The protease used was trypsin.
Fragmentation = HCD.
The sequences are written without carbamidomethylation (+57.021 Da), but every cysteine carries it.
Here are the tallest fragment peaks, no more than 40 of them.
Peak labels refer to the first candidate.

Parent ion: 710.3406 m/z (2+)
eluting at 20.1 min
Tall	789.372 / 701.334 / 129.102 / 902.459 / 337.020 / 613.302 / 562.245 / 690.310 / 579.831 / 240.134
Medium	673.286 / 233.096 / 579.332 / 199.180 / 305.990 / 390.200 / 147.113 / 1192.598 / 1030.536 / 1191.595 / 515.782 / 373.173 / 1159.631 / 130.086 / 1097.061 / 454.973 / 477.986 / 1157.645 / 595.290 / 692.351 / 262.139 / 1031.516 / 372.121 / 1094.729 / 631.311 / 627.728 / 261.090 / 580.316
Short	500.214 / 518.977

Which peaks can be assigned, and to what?
y1-18 = 129.102 | y1-17 = 130.086 | y1 = 147.113 | a2 = 233.096 | b2 = 261.090 | y2 = 262.139 | b3-18 = 372.121 | y3-17 = 373.173 | y3 = 390.200 | b4-18 = 500.214 | y9^2 = 515.782 | y5 = 562.245 | b5-18 = 613.302 | b5 = 631.311 | y6-17 = 673.286 | y6 = 690.310 | precursor-18^2 = 701.334 | y7 = 789.372 | y8 = 902.459

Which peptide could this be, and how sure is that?
EMEKLVQGDQDK (99%)

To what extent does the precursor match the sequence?
The error is -3.2 ppm relative to the theoretical m/z of 710.3428.

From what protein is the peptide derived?
Calcium-binding and coiled-coil domain-containing protein 2 (CALCOCO2, Q13137), residues 243 to 254.